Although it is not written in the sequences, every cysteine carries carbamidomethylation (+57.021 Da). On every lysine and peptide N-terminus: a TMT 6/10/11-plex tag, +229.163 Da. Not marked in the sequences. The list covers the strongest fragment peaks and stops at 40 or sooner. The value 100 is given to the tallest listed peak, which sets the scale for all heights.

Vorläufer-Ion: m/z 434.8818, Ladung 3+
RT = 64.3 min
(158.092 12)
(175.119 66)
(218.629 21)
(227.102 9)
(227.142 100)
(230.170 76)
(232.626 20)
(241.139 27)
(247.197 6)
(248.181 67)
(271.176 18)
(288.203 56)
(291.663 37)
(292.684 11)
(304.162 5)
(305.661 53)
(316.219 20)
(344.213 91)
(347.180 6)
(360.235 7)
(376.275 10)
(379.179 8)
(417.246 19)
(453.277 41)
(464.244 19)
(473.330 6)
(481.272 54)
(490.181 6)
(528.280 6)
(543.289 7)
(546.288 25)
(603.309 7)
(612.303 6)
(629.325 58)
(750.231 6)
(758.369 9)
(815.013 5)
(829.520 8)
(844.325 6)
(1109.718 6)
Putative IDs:
1) NHEM[Oxidation]EEIR [confident, 99%]
PTMs: oxidation on M4
Error: -0.1 ppm
Protein match: Structural maintenance of chromosomes protein 1A (SMC1A, Q14683)
Taxon: Homo sapiens
Measured neutral mass: 1301.624 Da
Stretches of unproven order: none
Peaks accounted for: y1-NH3 158.092; y1 175.119; whole tag 230.170; b2-NH3++ 232.626; b2++ 241.139; y2-NH3 271.176; y2 288.203; b3++ 305.661; a1 316.219; b1 344.213; b4++ 379.179; y3 417.246; a2 453.277; b2-NH3 464.244; b2 481.272; y4-H2O 528.280; y4 546.288; y5-CH4SO 629.325; y6-CH4SO 758.369

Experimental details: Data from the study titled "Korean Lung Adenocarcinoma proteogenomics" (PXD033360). The origin of the sample is Homo sapiens. Sample conditions: material: lung tissue; clinical group: never-smoker lung adenocarcinoma without EGFR or ALK alteration; extract: tryptic peptides, high-pH reversed-phase fraction, global proteome; fraction: 20. Proteins were digested with trypsin. Fragmentation by HCD; spectra measured on Q Exactive.